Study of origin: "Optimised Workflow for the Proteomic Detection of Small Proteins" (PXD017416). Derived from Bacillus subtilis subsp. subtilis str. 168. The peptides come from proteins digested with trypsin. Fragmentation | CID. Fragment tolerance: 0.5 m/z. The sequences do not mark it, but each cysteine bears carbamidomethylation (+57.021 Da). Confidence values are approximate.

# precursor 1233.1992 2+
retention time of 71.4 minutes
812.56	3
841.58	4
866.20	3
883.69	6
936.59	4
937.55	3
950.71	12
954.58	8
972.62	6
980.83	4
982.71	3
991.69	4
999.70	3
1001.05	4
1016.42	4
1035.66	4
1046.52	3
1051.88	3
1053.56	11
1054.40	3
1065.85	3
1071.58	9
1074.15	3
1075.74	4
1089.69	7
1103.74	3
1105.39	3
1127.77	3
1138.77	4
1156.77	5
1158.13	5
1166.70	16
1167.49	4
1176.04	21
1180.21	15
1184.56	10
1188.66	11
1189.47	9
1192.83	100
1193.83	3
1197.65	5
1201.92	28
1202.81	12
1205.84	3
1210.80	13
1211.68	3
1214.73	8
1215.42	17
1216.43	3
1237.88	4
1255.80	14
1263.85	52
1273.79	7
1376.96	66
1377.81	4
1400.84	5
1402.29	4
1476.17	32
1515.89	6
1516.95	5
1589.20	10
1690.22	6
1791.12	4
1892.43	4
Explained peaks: 812.56 (y8), 883.69 (y9), 972.62 (b11-H2O), 982.71 (y10), 1071.58 (b12-H2O), 1089.69 (b12), 1192.83 (y12), 1193.83 (y12 iso1), 1202.81 (b13), 1255.80 (b14-H2O), 1263.85 (y13), 1273.79 (b14), 1376.96 (y14), 1377.81 (y14 iso1), 1476.17 (y15), 1589.20 (y16), 1690.22 (y17)
Candidate: STGGVGDTTTLVLAPLVAALDVPVAK (prob. 99%)
Monoisotopic mass: 2464.3789 Da
Explained intensity: 52%
Protein match: Pyrimidine-nucleoside phosphorylase (pdp, P39142)
Precursor neutral mass: 2464.384 Da
Peptide ends: one end was not made by the enzyme
Residues whose order the peaks leave open: S1-T9, P15-L16, A19-K26